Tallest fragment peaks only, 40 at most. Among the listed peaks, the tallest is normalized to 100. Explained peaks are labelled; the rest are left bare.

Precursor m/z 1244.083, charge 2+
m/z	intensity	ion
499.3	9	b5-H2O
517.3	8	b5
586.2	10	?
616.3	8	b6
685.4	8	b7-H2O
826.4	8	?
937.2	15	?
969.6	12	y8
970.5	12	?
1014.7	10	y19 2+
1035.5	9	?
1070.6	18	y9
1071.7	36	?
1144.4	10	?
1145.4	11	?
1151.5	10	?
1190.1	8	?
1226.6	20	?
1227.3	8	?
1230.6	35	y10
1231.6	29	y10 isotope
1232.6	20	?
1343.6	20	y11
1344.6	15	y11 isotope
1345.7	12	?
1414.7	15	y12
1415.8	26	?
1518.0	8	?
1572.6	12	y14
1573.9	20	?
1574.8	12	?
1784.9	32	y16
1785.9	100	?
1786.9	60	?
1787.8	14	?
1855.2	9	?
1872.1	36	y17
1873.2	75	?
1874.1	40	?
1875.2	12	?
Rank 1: VSC[Carbamidomethyl]LGVSPDGTALC[Carbamidomethyl]TGSWDYTLK
Chance of being right: 0.99
Other contenders: none
Calculated mass: 2486.1458 Da; Explained intensity: 32%

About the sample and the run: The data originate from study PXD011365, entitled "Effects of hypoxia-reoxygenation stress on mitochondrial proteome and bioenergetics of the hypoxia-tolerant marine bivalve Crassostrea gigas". This sample is of Magallana gigas origin. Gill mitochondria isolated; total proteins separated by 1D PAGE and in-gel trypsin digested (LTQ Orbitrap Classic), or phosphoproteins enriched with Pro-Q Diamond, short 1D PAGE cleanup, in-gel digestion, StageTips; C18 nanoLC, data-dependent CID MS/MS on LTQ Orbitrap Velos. Recorded for this sample: material: gill mitochondria; extract: phosphoprotein-enriched mitochondrial proteins. Proteins were proteolysed with trypsin. Fragmentation was carried out by CID. Fragment tolerance: 0.5 m/z.